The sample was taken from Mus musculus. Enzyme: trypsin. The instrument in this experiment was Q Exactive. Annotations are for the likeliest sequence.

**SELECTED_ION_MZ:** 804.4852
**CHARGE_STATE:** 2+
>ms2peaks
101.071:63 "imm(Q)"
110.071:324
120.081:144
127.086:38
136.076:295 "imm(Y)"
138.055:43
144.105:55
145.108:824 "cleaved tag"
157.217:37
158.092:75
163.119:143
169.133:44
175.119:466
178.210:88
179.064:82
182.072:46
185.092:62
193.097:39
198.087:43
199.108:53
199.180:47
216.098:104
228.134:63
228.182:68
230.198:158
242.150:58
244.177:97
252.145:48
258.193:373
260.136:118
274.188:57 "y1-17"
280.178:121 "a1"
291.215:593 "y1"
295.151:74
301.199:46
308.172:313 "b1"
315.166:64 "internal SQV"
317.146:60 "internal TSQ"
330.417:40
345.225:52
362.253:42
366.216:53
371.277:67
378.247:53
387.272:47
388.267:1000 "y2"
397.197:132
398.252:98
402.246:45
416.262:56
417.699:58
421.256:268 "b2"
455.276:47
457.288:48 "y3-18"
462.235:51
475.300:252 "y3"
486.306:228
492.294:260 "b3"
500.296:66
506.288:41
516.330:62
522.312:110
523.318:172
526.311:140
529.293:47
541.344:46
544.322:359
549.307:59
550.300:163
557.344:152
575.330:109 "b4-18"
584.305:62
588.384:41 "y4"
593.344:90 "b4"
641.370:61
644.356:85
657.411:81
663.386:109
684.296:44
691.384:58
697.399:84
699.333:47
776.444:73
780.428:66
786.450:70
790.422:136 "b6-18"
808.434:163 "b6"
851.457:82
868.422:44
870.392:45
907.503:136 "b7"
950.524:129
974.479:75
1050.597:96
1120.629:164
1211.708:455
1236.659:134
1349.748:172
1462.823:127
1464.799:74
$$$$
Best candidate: (itraq4)-YLATSQVLLSPK(itraq4)
Confidence in the match: 99%
Modified residues: an iTRAQ 4-plex tag on the N-terminus and an iTRAQ 4-plex tag on K12
Elemental formula: C69[13C]6H126N16[15N]2O20
Calculated mass: 1606.9538 Da
Intensity explained: 38%
Taxon: Mus musculus
Neutral mass: 1606.956 Da